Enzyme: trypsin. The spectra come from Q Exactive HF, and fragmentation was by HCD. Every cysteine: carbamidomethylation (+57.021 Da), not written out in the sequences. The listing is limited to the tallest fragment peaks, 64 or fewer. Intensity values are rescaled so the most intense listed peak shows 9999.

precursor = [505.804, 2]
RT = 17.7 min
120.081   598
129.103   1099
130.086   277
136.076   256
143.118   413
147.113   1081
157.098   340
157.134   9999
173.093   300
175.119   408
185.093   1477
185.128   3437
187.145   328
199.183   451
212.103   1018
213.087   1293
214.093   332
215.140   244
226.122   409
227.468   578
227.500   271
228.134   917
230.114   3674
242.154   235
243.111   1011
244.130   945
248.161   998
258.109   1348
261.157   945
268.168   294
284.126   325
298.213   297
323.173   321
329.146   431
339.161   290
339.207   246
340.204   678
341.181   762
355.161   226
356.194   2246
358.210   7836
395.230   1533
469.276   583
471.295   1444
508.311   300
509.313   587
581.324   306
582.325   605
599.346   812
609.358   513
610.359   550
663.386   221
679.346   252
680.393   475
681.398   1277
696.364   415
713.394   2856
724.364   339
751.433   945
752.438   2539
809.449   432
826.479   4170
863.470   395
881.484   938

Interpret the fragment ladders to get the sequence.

The precursor's neutral mass is 1009.593 Da, given m/z 505.804 and charge 2+.

Series: y; read from: C-terminus; start: water plus a proton (19.018):
y1 147.113: +128.095 = K
y2 261.157: +114.044 = N
y3 358.210: +97.053 = P
y4 471.295: +113.085 = L/I
y5 599.346: +128.051 = Q
y6 713.394: +114.048 = N
y7 826.479: +113.085 = L/I
How far from the last y ion to MH+? 184.12 = a gap that fits A + L/I (order open)

b series, read from the N-terminus, starting from a proton (1.007):
b2 185.128: +184.121 = a gap that fits A + L/I (order open)
b3 298.213: +113.085 = L/I

These steps get as far as [gap 184.121]LNQLPNK, leaving the gaps open. I and L are not distinguished.

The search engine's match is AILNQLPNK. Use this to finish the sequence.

- AI: calculated 184.121, observed 184.121
Its calculated mass is 1009.592 Da, and the precursor gives 1009.593.

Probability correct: 99%
Labelled peaks: 157.134 [a2], 358.210 [y3], 826.479 [y7], 185.128 [b2], 713.394 [y6], 356.194 [int LNQ], 395.230 [b4-NH3], 471.295 [y4], 129.103 [y1-H2O], 147.113 [y1], 212.103 [int PN], 243.111 [int NQ], 244.130 [y2-NH3], 261.157 [y2], 228.134 [int LN], 599.346 [y5], 341.181 [y3-NH3], 582.325 [y5-NH3], 469.276 [int ILNQ], 809.449 [y7-NH3], 696.364 [y6-NH3], 298.213 [b3], 130.086 [y1-NH3]